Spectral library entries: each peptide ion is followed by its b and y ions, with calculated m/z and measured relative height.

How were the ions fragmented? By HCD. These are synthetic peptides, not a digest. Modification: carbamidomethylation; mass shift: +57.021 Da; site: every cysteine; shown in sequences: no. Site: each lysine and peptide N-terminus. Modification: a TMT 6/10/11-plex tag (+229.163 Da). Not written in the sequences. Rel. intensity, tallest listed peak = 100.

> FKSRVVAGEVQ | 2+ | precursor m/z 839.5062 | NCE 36
147.0764;19 <y1>
246.1448;10 <y2>
377.2386;6 <b1>
503.2460;1 <y5>
538.8527;3 <b5^2>
588.3869;9 <b6^2>
623.9055;6 <b7^2>
651.3906;2 <y10^2>
652.4162;7 <b8^2>
716.9374;100 <b9^2>
734.4965;4 <b2>
766.4717;28 <b10^2>
857.4839;2 <y8>
944.5160;3 <y9>
977.6296;1 <b4>
1246.8036;1 <b7>
1301.7739;4 <y10>
1303.8251;1 <b8>
1432.8677;7 <b9>
1531.9360;3 <b10>

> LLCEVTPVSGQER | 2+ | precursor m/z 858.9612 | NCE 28
175.1190;50 <y1>
343.2543;100 <b1>
456.3383;100 <b2>
745.4116;50 <b4>
772.3948;100 <y7>
844.4800;50 <b5>
873.4424;50 <y8>
945.5276;100 <b6>
1261.5841;50 <y11>
1374.6682;50 <y12>

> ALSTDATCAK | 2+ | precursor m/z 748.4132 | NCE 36
301.2073;63 <b1>
376.2757;48 <y1>
414.2914;41 <b2>
447.3128;7 <y2>
501.3234;21 <b3>
607.3435;31 <y3>
708.3912;27 <y4>
717.3980;100 <b5>
779.4283;65 <y5>
788.4351;13 <b6>
889.4828;14 <b7>
894.4553;26 <y6>
995.5029;10 <y7>
1049.5134;13 <b8>
1082.5349;56 <y8>
1195.6190;31 <y9>

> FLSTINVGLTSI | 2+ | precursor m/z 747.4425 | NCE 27
132.1019;6 <y1>
219.1339;35 <y2>
320.1816;47 <y3>
433.2657;4 <y4>
490.3227;8 <b2>
577.3547;8 <b3>
589.3555;8 <y6>
678.4024;24 <b4>
703.3985;6 <y7>
791.4865;53 <b5>
905.5294;90 <b6>
1004.5978;69 <b7>
1061.6193;100 <b8>
1174.7034;63 <b9>
1275.7510;16 <b10>

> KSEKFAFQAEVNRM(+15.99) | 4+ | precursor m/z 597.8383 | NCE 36
166.0532;8 <y1>
268.1365;1 <y4^2>
294.2177;7 <b1^2>
337.7337;3 <b2^2>
387.5917;7 <b4^3>
402.2550;11 <b3^2>
436.1973;5 <y3>
436.6145;20 <b5^3>
460.2936;48 <b6^3>
509.3164;48 <b7^3>
535.2657;13 <y4>
552.0026;100 <b8^3>
575.6816;50 <b9^3>
580.8840;4 <b4^2>
601.3083;5 <y13^3>
618.6958;80 <b10^3>
651.7186;26 <b11^3>
654.4182;8 <b5^2>
664.3083;10 <y5>
689.7329;21 <b12^3>
689.9367;16 <b6^2>
735.3454;17 <y6>
763.4709;14 <b7^2>
827.5002;8 <b8^2>
863.0187;5 <b9^2>
863.4040;2 <y7>
927.5400;12 <b10^2>
1010.4724;3 <y8>

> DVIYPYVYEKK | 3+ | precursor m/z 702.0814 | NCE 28
345.1971;29 <b1>
367.2704;41 <y2^2>
376.2757;20 <y1>
431.7917;11 <y3^2>
444.2656;32 <b2>
513.3234;29 <y4^2>
557.3496;44 <b3>
562.8576;10 <y5^2>
644.3893;4 <y6^2>
692.9156;100 <y7^2>
720.4130;61 <b4>
733.5336;8 <y2>
774.4473;48 <y8^2>
830.9894;24 <y9^2>
880.5236;19 <y10^2>
980.5291;8 <b6>
1025.6395;14 <y4>
1079.5974;6 <b7>
1124.7080;4 <y5>
1384.8241;6 <y7>

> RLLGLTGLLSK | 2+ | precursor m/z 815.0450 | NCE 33
376.2757;100 <y1>
386.2713;92 <b1>
463.3078;86 <y2>
499.3554;18 <b2>
527.3527;8 <b8^2>
576.3918;47 <y3>
583.8948;8 <b9^2>
612.4395;25 <b3>
627.4108;13 <b10^2>
669.4609;8 <b4>
689.4759;13 <y4>
746.4974;41 <y5>
782.5450;20 <b5>
847.5450;42 <y6>
883.5927;13 <b6>
960.6291;13 <y7>
1017.6506;32 <y8>
1053.6982;16 <b8>
1130.7346;28 <y9>
1166.7822;24 <b9>
1243.8187;51 <y10>
1253.8143;19 <b10>

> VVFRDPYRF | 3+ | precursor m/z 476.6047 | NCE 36
166.0863;5 <y1>
291.6554;5 <y4^2>
322.1874;6 <y2>
329.2386;39 <b1>
366.2419;15 <b4^2>
423.7554;79 <b5^2>
427.2194;2 <y6^2>
428.3070;52 <b2>
472.2818;9 <b6^2>
485.2507;8 <y3>
553.8134;10 <b7^2>
575.3754;19 <b3>
582.3035;100 <y4>
697.3304;6 <y5>

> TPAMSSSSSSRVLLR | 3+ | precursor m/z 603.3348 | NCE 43
175.1190;100 <y1>
288.2030;9 <y2>
331.2179;65 <b1>
372.2480;3 <y6^2>
401.2871;10 <y3>
415.7640;3 <y7^2>
459.2800;3 <y8^2>
499.3078;74 <b3>
500.3555;8 <y4>
502.7960;5 <y9^2>
546.3120;5 <y10^2>
589.8280;6 <y11^2>
630.3483;28 <b4>
654.8244;7 <b11^2>
655.3483;9 <y12^2>
690.8668;8 <y13^2>
704.3586;3 <b12^2>
717.3802;8 <b5>
739.3932;40 <y14^2>
760.9006;5 <b13^2>
804.4123;10 <b6>
817.4427;3 <b14^2>
891.4443;4 <b7>